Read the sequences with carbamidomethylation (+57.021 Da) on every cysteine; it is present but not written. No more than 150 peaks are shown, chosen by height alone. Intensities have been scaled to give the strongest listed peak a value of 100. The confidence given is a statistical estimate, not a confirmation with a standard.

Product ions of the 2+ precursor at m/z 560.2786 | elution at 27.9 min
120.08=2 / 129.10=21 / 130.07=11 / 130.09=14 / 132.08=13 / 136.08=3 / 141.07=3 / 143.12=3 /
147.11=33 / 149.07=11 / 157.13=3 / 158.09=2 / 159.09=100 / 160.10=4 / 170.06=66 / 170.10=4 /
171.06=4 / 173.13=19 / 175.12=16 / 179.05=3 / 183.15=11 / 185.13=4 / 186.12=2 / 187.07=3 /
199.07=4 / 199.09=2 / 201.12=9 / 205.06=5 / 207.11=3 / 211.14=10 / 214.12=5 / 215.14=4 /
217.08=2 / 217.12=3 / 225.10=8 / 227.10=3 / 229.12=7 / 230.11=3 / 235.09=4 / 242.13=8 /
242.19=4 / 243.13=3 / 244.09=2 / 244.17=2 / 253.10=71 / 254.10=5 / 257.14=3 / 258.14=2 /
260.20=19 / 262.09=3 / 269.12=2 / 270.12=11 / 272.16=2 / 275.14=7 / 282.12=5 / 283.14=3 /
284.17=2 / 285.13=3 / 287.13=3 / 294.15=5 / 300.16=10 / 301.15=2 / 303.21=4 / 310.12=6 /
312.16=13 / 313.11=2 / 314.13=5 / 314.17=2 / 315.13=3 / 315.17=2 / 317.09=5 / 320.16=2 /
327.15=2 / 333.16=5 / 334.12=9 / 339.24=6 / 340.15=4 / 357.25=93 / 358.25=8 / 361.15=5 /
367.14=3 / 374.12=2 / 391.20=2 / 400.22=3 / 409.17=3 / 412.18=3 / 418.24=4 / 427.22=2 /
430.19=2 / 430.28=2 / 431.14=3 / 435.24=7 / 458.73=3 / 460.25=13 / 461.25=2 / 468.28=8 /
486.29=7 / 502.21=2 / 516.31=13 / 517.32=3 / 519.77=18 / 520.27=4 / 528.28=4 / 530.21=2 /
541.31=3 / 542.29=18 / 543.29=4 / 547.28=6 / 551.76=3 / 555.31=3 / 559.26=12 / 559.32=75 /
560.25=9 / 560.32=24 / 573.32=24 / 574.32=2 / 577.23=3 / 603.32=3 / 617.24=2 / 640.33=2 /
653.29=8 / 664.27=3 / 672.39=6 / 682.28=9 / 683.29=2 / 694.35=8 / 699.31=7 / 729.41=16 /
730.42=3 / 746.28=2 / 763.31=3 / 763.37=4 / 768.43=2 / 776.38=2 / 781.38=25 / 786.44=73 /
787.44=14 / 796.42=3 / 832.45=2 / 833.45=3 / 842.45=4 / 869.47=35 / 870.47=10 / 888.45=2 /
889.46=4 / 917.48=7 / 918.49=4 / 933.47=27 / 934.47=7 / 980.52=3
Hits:
1) WM[Oxidation]GGVSEPLK [near certain]
Theoretical neutral mass: 1118.5430 Da; Intensity explained: 43%; Backbone bonds with an ion: 9 of 9; Source protein: Myeloperoxidase (MPO, P05164); Residues: 643-652; Organism: Homo sapiens; Stretches of unproven order: none
Marked peaks:
- y1-H2O, 129.10
- y1-NH3, 130.09
- y1, 147.11
- imm(W), 159.09
- imm(W) M+1, 160.10
- GGV internal, 214.12
- y2-H2O, 242.19
- y2, 260.20
- M[Oxidation]GG internal, 262.09
- b2-CH4SO, 270.12
- GGVS internal, 301.15
- SEP internal, 314.13
- b3-CH4SO, 327.15
- b2, 334.12
- y3-H2O, 339.24
- y3, 357.25
- y3 M+1, 358.25
- M[Oxidation]GGV internal, 361.15
- SEPL internal, 427.22
- y9-NH3++, 458.73
- y4-H2O, 468.28
- y4, 486.29
- parent-CH4SO++, 528.28
- parent-NH3++, 551.76
- y5-H2O, 555.31
- y5, 573.32
- y5 M+1, 574.32
- y6, 672.39
- b7-CH4SO, 699.31
- y7, 729.41
- y7 M+1, 730.42
- b7, 763.31
- y8-H2O, 768.43
- y8, 786.44
- y8 M+1, 787.44
- y9-CH4SO, 869.47
- y9-CH4SO M+1, 870.47
- y9, 933.47
- y9 M+1, 934.47

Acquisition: Sample source (organism): Homo sapiens. Conditions of this sample: clinical group: histologically normal; time: adult; material: monocytes; extract: basic reversed-phase peptide fractionation; method: basic reversed-phase fractionation, LTQ Orbitrap Elite; fraction: 15. Fragmentation was carried out by HCD.